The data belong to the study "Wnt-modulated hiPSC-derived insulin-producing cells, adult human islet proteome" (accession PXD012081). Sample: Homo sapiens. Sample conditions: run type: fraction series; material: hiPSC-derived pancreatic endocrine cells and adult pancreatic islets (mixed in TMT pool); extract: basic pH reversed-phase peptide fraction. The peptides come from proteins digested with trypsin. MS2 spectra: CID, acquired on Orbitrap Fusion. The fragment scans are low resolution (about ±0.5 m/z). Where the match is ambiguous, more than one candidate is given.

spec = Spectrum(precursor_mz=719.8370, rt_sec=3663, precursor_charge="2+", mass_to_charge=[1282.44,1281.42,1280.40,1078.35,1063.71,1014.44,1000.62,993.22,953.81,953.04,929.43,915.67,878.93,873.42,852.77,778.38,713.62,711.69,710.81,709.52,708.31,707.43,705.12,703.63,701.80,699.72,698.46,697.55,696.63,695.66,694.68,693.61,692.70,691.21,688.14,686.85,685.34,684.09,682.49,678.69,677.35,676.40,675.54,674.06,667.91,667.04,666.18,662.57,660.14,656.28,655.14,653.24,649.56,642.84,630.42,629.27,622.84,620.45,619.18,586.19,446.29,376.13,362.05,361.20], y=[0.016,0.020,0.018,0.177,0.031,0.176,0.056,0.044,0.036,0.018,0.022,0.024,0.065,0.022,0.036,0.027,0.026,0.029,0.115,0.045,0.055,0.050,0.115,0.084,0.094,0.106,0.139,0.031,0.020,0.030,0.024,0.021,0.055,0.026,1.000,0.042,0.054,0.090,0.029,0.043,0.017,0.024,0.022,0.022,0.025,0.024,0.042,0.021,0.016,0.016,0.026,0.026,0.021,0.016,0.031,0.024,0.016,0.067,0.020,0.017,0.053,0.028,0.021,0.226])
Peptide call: [TMT6plex]-SEPC[Carbamidomethyl]LM[Oxidation]DWR 90%
Chemical formula: C58[13C]4H96N15[15N]O19S2 | Theoretical neutral mass: 1437.6584 Da | Intensity explained: 17% | Cleavages seen: 3 of 8 | Protein match: Leukemia inhibitory factor receptor (LIFR, P42702) | Protein positions: 667-675 | Taxon: Homo sapiens | Observed mass: 1437.659 Da
Peak labels: y2 (361.20); y2 isotope (362.05); b2 (446.29); b4 (703.63); p-H2O++ (710.81); b7 (1078.35)